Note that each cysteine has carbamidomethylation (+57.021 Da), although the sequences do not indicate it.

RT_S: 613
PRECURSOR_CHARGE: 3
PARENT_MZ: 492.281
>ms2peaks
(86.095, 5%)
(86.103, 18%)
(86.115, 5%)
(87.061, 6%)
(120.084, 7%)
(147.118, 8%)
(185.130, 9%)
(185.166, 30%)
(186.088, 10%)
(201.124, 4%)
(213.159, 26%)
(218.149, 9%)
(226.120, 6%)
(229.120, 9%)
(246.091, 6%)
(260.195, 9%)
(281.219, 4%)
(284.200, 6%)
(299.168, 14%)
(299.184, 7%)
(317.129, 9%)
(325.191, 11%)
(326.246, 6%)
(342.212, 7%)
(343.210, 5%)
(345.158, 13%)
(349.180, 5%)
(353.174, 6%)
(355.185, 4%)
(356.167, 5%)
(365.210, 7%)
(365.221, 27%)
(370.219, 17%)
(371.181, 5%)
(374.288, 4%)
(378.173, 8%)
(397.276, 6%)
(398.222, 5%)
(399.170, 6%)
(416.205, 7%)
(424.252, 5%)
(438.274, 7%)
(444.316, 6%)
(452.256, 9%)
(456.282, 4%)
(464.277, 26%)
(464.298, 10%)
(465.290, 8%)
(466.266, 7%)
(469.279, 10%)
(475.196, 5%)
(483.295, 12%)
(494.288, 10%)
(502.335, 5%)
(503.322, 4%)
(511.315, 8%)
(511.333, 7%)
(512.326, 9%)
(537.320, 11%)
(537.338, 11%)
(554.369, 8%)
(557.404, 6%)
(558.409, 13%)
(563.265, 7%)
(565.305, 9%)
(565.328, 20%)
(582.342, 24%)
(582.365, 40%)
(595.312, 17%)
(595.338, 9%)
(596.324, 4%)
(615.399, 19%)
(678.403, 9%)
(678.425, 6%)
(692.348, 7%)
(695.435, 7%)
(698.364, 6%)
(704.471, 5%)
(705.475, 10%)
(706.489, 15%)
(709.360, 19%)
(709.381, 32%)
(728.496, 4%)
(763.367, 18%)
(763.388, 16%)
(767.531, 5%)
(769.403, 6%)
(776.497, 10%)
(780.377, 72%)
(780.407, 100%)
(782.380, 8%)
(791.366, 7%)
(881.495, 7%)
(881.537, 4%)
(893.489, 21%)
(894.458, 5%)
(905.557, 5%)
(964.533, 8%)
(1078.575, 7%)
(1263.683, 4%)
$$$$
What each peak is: y2 (218.15), y3 (365.22), y5 (595.34), y6 (709.36), y6++ (355.19), y7 (780.41), y8 (893.49), y9 (964.53), y10 (1078.58), b2 (213.16), b3 (326.25), b4 (397.28), b5 (511.32), b6 (582.37), b7 (695.44), y2-NH3 (201.12), y6-NH3 (692.35), y7-NH3 (763.39), b5-NH3 (494.29), b6-NH3 (565.33), b7-NH3 (678.43), a2 (185.17), int LAN (299.17), int ANM (317.13), int NMV (345.16), Imm-L/I (86.10), Imm-F (120.08)
Sequences that fit:
1. LVLANALANMVFAK, 99%
Formula: C68H115N17O17S; Share of listed intensity explained: 38%; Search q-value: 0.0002; Source protein: Uncharacterized protein (AM496_00225, A0ABD4B8Y1); Order taken from the database: L1-V2, M10-V11, A13-K14

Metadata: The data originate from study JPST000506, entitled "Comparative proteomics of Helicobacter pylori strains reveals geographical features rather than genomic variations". Recorded for this sample: organism: Helicobacter pylori. The digesting enzyme was trypsin.